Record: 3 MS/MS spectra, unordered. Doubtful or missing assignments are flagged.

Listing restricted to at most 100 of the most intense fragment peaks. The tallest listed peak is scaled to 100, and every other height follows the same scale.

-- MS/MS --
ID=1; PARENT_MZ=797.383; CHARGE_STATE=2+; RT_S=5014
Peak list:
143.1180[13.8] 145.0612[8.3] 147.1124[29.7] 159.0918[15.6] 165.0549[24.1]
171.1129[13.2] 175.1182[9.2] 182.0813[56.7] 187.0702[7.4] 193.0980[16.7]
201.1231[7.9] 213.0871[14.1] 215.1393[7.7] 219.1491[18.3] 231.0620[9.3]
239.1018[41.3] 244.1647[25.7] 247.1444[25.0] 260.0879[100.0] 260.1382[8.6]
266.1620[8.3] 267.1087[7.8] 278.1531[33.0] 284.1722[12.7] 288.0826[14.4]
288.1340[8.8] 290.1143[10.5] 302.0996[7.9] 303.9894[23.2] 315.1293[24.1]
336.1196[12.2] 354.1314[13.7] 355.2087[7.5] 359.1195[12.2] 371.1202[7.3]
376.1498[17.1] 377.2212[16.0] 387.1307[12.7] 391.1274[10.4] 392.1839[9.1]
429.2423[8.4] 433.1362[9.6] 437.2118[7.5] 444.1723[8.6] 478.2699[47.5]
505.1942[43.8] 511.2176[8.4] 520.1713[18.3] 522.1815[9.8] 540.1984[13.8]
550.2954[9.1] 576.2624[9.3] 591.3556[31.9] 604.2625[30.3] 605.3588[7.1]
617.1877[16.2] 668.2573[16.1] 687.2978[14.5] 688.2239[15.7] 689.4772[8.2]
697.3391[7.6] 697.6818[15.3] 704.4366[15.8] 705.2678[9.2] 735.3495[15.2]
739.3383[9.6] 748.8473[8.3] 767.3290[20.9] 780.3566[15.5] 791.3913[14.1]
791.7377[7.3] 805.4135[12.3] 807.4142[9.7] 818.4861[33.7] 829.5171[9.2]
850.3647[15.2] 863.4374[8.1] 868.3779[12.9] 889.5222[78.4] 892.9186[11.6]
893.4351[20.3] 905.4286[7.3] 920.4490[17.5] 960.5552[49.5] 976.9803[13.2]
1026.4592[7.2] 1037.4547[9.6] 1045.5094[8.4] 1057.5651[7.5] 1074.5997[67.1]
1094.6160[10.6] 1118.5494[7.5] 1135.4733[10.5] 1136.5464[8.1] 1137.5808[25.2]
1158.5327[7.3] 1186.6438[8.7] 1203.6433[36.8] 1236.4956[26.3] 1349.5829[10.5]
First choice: SGDMENAANILTVMK
Assignment confidence: likely, 75%
Matched peaks:
b2+: 145.0612
y1+: 147.1124
b3+: 260.0879
y2+: 278.1531
int ENA: 315.1293
y3+: 377.2212
b4+: 391.1274
int GDME: 433.1362
y4+: 478.2699
b5+: 520.1713
y5+: 591.3556
b6-NH3+: 617.1877
b7-NH3+: 688.2239
y6+: 704.4366
y7+: 818.4861
y8+: 889.5222
y9+: 960.5552
y10-NH3+: 1057.5651
y10+: 1074.5997
y11+: 1203.6433

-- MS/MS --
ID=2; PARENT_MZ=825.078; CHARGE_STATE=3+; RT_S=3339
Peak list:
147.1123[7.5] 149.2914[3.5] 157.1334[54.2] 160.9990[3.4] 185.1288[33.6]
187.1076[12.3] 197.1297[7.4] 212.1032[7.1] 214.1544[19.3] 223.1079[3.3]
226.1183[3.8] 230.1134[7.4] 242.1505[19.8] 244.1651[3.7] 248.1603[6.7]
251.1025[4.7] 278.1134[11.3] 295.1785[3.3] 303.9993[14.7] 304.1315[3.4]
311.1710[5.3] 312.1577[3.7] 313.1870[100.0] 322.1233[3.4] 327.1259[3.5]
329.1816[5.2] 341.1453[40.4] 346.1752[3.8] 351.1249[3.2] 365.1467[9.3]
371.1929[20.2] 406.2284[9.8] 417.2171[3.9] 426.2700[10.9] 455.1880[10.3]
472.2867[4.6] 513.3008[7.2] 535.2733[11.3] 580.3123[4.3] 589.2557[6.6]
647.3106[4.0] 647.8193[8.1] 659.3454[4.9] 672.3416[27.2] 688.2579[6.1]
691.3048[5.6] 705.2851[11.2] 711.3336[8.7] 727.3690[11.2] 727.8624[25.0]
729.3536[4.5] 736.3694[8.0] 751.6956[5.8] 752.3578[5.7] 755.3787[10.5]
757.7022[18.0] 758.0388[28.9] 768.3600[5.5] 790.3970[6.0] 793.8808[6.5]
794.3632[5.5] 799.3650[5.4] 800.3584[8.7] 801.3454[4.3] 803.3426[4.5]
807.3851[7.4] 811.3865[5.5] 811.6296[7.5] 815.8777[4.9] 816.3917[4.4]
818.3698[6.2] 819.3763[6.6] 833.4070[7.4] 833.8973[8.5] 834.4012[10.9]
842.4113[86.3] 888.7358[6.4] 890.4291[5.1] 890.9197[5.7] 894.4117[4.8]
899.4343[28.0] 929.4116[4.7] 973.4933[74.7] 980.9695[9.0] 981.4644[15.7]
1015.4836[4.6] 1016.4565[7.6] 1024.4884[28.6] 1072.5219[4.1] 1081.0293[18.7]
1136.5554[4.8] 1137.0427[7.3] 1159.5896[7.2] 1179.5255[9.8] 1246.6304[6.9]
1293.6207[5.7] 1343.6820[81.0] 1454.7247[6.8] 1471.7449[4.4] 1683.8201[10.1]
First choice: AIQISYNPDQPSK[Carboxymethyl]PNNIESATK
Assignment confidence: likely, 75%
Matched peaks:
y1+: 147.1123
a2+: 157.1334
b2+: 185.1288
int NP: 212.1032
int IQ-CO: 214.1544
int SY-CO: 223.1079
int QP: 226.1183
int IQ: 242.1505
y2+: 248.1603
int SY: 251.1025
int YN: 278.1134
b3-H2O+: 295.1785
int QIS-H2O: 311.1710
b3+: 313.1870
int QIS: 329.1816
int PDQ: 341.1453
int SYN: 365.1467
int PSK[Carboxymethyl]: 371.1929
y4+: 406.2284
b4+: 426.2700
int NPDQ: 455.1880
b5+: 513.3008
y5+: 535.2733
y10++: 580.3123
b6-NH3+: 659.3454
y12++: 672.3416
int PDQPSK[Carboxymethyl]: 711.3336
y13-H2O++: 727.3690
y13-NH3++: 727.8624
y13++: 736.3694
b7+: 790.3970
y14++: 793.8808
y15-H2O++: 833.4070
y15-NH3++: 833.8973
y15-NH3++ isotope: 834.4012
y15++: 842.4113
y16-H2O++: 890.4291
y16-NH3++: 890.9197
y16++: 899.4343
y9+: 973.4933
y17++: 980.9695
y17++ isotope: 981.4644
y18-H2O++: 1015.4836
y18++: 1024.4884
y19-NH3++: 1072.5219
y19++: 1081.0293
y20-NH3++: 1136.5554
y10+: 1159.5896
y11+: 1246.6304
y12+: 1343.6820
y13-NH3+: 1454.7247
y13+: 1471.7449
y15+: 1683.8201

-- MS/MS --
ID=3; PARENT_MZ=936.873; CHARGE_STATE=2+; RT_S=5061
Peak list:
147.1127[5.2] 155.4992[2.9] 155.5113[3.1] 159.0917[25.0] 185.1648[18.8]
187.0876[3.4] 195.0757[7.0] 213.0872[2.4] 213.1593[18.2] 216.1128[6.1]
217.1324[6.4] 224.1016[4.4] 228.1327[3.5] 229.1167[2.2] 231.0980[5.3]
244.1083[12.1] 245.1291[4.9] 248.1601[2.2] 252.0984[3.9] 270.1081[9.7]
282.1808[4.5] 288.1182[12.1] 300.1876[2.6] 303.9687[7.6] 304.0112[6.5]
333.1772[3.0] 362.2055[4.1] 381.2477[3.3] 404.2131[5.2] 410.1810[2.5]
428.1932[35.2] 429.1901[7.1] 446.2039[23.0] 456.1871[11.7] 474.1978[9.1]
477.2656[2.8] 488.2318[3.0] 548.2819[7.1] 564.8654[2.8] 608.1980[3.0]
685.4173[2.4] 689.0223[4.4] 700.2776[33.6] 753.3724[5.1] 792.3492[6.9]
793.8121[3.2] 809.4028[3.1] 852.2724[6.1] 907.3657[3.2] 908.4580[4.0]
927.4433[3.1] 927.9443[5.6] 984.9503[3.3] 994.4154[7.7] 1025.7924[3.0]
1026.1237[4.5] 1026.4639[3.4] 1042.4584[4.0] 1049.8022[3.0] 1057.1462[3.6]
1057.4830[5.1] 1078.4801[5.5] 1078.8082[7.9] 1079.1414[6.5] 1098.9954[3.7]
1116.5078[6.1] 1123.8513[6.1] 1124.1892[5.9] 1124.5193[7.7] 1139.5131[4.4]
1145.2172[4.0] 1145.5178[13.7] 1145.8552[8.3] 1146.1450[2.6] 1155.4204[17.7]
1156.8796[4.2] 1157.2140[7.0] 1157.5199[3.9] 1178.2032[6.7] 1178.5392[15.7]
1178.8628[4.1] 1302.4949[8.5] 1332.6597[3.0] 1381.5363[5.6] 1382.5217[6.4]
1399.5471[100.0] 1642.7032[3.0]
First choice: none found

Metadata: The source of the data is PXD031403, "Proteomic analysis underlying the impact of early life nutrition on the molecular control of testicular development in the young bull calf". Species of origin: Bos taurus. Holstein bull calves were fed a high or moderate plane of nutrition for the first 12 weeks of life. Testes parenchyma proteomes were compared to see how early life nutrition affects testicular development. Testis tissue homogenized, digested with PreOmics iST kit; label-free DDA on Q Exactive HF-X with M-Class UPLC, C18 column, 85 min gradient. Sample details: material: testes parenchyma. The protease used was trypsin. These are HCD spectra.